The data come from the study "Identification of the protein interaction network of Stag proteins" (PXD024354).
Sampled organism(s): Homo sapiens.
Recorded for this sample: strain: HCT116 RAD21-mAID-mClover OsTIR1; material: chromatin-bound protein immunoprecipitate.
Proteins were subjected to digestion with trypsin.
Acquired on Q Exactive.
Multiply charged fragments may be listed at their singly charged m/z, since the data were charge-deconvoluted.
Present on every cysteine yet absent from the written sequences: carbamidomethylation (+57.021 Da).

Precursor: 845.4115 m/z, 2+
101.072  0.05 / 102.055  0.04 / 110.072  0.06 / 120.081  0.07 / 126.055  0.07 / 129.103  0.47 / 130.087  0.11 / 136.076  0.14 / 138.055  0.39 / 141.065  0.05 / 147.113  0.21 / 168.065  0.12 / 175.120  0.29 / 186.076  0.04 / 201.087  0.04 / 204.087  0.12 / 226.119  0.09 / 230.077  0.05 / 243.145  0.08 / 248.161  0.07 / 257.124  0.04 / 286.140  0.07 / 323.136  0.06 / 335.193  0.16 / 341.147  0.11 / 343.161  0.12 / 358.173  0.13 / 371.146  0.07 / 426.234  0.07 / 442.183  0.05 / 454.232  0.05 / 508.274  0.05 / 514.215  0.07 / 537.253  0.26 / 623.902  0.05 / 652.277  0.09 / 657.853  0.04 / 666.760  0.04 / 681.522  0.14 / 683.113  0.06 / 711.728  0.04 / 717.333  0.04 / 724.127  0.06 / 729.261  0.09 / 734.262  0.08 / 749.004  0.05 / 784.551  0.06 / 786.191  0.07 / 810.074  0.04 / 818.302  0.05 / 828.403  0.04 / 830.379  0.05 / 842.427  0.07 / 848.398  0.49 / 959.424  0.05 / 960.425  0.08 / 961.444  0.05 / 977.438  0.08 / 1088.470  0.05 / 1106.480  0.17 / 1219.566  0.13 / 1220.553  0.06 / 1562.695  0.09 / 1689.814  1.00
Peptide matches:
#1 KNDILEEPVDSDSTK	99%
PTMs: none
Chemical formula: C70H116N18O30
Calculated monoisotopic mass: 1688.8105 Da
Error: -1.2 ppm
Intensity explained: 57%
Backbone bonds with an ion: 11 of 14
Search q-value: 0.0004
Protein: Zinc finger protein 644 (ZNF644, Q9H582)
Protein positions: 627-641
Marked peaks: 102.055: Imm-E, 129.103: y1-18, 130.087: y1-17, 147.113: y1, 226.119: b2-17, 243.145: b2, 248.161: y2, 335.193: y3, 341.147: b3-17, 343.161: int NDI, 358.173: b3, 454.232: b4-17, 514.215: int PVDSD, 537.253: y5, 652.277: y6, 842.427: b7, 848.398: y8, 959.424: y9-18, 960.425: y9-17, 977.438: y9, 1088.470: y10-18, 1106.480: y10, 1219.566: y11, 1689.814: precursor